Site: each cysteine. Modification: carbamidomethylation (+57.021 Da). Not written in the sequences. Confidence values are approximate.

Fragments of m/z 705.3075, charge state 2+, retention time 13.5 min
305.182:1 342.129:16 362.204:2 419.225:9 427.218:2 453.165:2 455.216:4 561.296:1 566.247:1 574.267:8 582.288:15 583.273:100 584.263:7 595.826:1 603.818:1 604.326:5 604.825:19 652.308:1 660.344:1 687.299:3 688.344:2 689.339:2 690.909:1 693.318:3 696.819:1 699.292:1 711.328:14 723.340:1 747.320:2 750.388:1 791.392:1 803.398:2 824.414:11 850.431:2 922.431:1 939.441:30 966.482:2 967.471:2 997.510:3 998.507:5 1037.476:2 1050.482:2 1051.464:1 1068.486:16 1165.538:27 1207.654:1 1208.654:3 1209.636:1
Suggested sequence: DEPEDLEYGGSAK
Posterior probability: 0.99
PTMs: none; Monoisotopic mass: 1408.5994 Da; Precursor error: +0.7 ppm; From protein: Glyoxalase (HNV28_10555, A0A7Y4MRS1); Organism: Myxococcus xanthus; Precursor neutral mass: 1408.600 Da; Order not shown by the fragments: D1-E2, S11-K13
Fragment matches: 305.182 (y3), 342.129 (b3), 362.204 (y4), 419.225 (y5), 453.165 (b4-H2O), 455.216 (internal-PEDL), 574.267 (y11-H2O++), 582.288 (y6), 583.273 (y11++), 693.318 (y7-H2O), 711.328 (y7), 747.320 (internal-PEDLEY), 824.414 (y8), 939.441 (y9), 1050.482 (y10-H2O), 1051.464 (y10-NH3), 1068.486 (y10), 1165.538 (y11)

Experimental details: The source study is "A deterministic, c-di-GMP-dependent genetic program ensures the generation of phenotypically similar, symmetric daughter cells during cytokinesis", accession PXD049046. The analysed material came from Myxococcus xanthus. Experimental condition: material: cells; treatment: biotin 100 µM and cephalexin 35 µg/ml; time: 4 h; medium: 1% CTT liquid medium; extract: streptavidin enrichment of biotinylated proteins, on-bead tryptic digest. Proteolysis was carried out with trypsin. Instrument used: Orbitrap Exploris 480. Fragmentation used: HCD.